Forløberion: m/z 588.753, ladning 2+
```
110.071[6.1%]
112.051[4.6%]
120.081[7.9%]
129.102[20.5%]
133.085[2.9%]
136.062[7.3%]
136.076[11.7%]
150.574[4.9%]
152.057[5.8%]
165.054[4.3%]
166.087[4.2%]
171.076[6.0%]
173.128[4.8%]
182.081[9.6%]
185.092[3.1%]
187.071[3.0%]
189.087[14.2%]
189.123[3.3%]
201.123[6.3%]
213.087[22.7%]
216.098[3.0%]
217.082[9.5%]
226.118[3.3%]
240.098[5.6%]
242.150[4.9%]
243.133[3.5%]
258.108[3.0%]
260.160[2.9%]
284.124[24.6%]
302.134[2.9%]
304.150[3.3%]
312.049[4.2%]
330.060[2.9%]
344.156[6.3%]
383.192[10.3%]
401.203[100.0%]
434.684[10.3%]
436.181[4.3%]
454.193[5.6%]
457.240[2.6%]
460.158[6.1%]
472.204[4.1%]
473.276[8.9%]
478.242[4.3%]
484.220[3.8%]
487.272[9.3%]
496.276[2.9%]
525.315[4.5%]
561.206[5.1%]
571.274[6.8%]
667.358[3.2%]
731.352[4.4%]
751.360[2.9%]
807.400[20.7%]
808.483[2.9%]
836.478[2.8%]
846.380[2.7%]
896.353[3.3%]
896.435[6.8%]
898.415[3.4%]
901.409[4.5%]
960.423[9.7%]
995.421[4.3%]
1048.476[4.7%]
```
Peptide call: SENDM(ox)RFVY
Reliability: very high
Chemical formula: C50H73N13O18S
Bond coverage: 5 of 8
Protein match: Geranylgeranyl transferase type-1 subunit beta (PGGT1B, P53609)
Protein's organism: Homo sapiens
Order not shown by the fragments: S1-E2, M5-F7
Fragment annotation: 182.08 (y1), 731.35 (y5), 846.38 (y6), 960.42 (y7), 217.08 (b2), 896.35 (b7), 995.42 (b8), 667.36 (y5-CH4SO), 472.20 (y7-NH3(2+)), 189.09 (a2), 120.08 (imm(F)), 136.08 (imm(Y))

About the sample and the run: Species sampled: Homo sapiens. The experiment did not involve protease digestion of the sample. Which instrument and fragmentation? Orbitrap Fusion Lumos and HCD.